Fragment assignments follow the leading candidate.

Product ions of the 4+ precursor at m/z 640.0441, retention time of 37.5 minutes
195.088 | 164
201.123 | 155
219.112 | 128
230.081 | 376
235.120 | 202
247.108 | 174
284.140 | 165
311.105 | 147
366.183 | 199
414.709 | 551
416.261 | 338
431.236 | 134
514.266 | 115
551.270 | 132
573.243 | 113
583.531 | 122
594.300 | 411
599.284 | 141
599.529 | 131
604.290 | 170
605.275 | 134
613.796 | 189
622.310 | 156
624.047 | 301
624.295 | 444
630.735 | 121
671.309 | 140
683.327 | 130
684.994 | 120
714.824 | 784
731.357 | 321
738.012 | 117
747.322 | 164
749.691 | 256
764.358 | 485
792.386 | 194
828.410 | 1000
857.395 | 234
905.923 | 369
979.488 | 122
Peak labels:
431.236	y4
594.300	y5
731.357	y6
366.183	y6^2
828.410	y7
414.709	y7^2
613.796	y10^2
671.309	y11^2
714.824	y12^2
764.358	y13^2
857.395	y14^2
905.923	y15^2
604.290	y15^3
684.994	y18^3
749.691	y20^3
311.105	b2
747.322	b7
605.275	y10-NH3^2
247.108	b2-CH4SO
683.327	b7-CH4SO
624.047	p-CH4SO^4
195.088	internal-GH
235.120	internal-HP
284.140	internal-PW
624.295	p-CH4SO^4 iso1
Best hit: YM[Oxidation]GHGGKPWVSDFNHPHYQAGR
P(correct): 98%
Alternatives: none in contention
Mods: oxidation on M2
Formula: C115H157N35O31S
Theoretical neutral mass: 2556.1505 Da
Mass error: -1.3 ppm
Explained intensity: 75%
Backbone bonds with an ion: 12 of 21
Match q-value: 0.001
Source protein: Cytosolic non-specific dipeptidase (Cndp2, Q9D1A2)
Observed mass: 2556.147 Da
Residues the ladder does not order: Y1-M2, G3-H4, G5-K7, F13-H15, Q19-R22

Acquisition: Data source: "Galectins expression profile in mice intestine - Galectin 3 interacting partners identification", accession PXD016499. Source organism: Mus musculus. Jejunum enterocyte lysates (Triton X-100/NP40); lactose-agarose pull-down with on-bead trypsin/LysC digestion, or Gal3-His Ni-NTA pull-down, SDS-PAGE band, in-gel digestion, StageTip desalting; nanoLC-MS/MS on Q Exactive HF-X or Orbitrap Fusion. Sample conditions: strain: C57BL/6; material: jejunum enterocytes. Protease for the digest: trypsin. The data were collected using HCD fragmentation.